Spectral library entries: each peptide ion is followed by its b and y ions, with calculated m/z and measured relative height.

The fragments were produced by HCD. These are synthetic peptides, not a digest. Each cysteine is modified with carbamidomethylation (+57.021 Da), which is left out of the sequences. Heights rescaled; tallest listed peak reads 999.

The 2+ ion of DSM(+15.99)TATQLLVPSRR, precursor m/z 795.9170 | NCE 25
175.119 106 y1
451.149 14 b4
484.804 14 y8^2+
515.305 69 y4
522.186 17 b5
535.327 19 y9^2+
570.846 32 y10^2+
614.373 28 y5
727.457 20 y6
738.404 999 y13^2+
864.377 24 b8
977.461 34 b9
1069.648 23 y9
1076.529 27 b10

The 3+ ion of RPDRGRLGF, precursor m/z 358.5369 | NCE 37
166.086 999 y1
223.108 220 y2
254.161 195 b2
263.148 112 b4^2+
291.659 175 b5^2+
353.211 329 y6^2+
369.188 403 b3
369.710 23 b6^2+
410.725 47 y7^2+
459.251 570 y8^2+
492.293 47 y4
549.314 462 y5
582.311 91 b5

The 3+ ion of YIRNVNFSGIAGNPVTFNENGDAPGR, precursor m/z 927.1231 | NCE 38
175.119 160 y1
232.140 79 y2
277.155 30 b2
329.193 420 y3
380.709 22 b6^2+
400.230 999 y4
433.256 67 b3
515.257 58 y5
526.270 31 b9^2+
547.299 55 b4
572.279 129 y6
646.367 62 b5
686.322 193 y7
687.326 56 y13^2+
752.389 19 b14^2+
760.410 148 b6
815.364 134 y8
907.478 61 b7
929.407 252 y9
994.510 64 b8
1051.532 513 b9
1076.476 208 y10
1164.616 91 b10
1177.523 448 y11
1235.653 48 b11
1276.592 80 y12
1292.675 97 b12
1373.644 215 y13
1406.718 225 b13
1544.709 30 y15
1615.746 23 y16

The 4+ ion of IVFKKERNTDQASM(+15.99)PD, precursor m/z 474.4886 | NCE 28
134.045 37 y1
213.160 130 b2
231.098 999 y2
378.133 18 y3
411.231 57 b10^3+
453.917 92 b11^3+
477.597 77 b12^3+
506.607 120 b13^3+
555.619 53 b14^3+
561.598 17 y14^3+
616.343 117 b10^2+
680.373 150 b11^2+
715.891 211 b12^2+
759.407 196 b13^2+
832.925 8 b14^2+

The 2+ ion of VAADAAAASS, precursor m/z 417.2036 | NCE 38
106.050 939 y1
171.113 669 b2
193.082 999 y2
242.150 301 b3
264.119 17 y3
357.177 222 b4
428.214 271 b5
499.251 370 b6
570.288 89 b7

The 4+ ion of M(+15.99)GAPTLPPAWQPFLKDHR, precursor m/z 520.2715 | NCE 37
175.119 202 y1
205.064 270 b2
276.101 331 b3
278.154 25 y4^2+
312.178 999 y2
373.154 19 b4
408.230 18 y6^2+
427.205 69 y3
456.756 128 y7^2+
465.582 61 y11^3+
474.202 102 b5
497.933 113 y12^3+
555.300 122 y4
587.286 182 b6
613.825 56 y9^2+
649.344 72 y10^2+
668.384 106 y5
697.870 227 y11^2+
746.396 154 y12^2+
815.452 50 y6
912.505 648 y7
937.507 16 y16^2+
1040.564 74 y8
1226.643 32 y9

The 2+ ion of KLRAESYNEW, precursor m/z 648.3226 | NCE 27
205.097 269 y1
334.140 66 y2
398.287 30 b3
424.735 40 b7^2+
448.183 27 y3
481.756 178 b8^2+
546.278 999 b9^2+
598.367 65 b5
685.399 52 b6
848.462 202 b7
962.505 374 b8
1054.459 51 y8
1091.548 549 b9
1167.543 57 y9

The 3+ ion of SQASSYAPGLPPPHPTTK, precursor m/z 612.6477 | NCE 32
147.113 78 y1
175.108 10 y3^2+
216.098 381 b2
248.160 102 y2
287.135 122 b3
292.164 18 y5^2+
340.690 34 y6^2+
374.167 20 b4
389.216 194 y7^2+
437.743 659 y8^2+
446.261 195 y4
571.322 82 y11^2+
583.320 49 y5
606.840 13 y12^2+
624.262 33 b6
680.373 224 y6
695.299 70 b7
777.425 428 y7
849.374 83 b9
874.478 999 y8
987.562 13 y9
1044.584 36 y10
1141.636 194 y11